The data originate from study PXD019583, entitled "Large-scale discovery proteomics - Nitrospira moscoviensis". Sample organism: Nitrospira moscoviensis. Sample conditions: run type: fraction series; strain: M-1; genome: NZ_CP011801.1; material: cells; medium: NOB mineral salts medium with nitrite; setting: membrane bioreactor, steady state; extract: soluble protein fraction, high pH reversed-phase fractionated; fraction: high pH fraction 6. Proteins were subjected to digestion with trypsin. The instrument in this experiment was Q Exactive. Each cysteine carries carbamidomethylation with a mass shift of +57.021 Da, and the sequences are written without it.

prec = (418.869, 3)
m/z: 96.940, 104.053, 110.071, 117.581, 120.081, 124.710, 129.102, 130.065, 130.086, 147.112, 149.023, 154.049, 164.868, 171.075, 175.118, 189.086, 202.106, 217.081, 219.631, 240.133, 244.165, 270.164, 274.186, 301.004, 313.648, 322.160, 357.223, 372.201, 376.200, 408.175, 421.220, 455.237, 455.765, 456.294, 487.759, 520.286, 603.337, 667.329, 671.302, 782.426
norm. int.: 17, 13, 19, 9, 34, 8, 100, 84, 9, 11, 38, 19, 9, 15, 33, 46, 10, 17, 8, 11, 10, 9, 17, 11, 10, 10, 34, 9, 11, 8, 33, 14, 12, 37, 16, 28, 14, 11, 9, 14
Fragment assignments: 175.118 [y1], 274.186 [y2], 421.220 [y3], 520.286 [y4], 667.329 [y5], 217.081 [b2], 357.223 [y3-CH4SO], 456.294 [y4-CH4SO], 189.086 [a2], 372.201 [internal KGW], 104.053 [immonium M]
Putative peptide: SEKGWM[+15.9949]VM[+15.9949]VR, probability 0.99
Modified residues: oxidation on M6 and oxidation on M8; Share of listed intensity explained: 34%; Bond coverage: 6 of 9; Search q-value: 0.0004; Order not shown by the fragments: S1-E2, K3-W5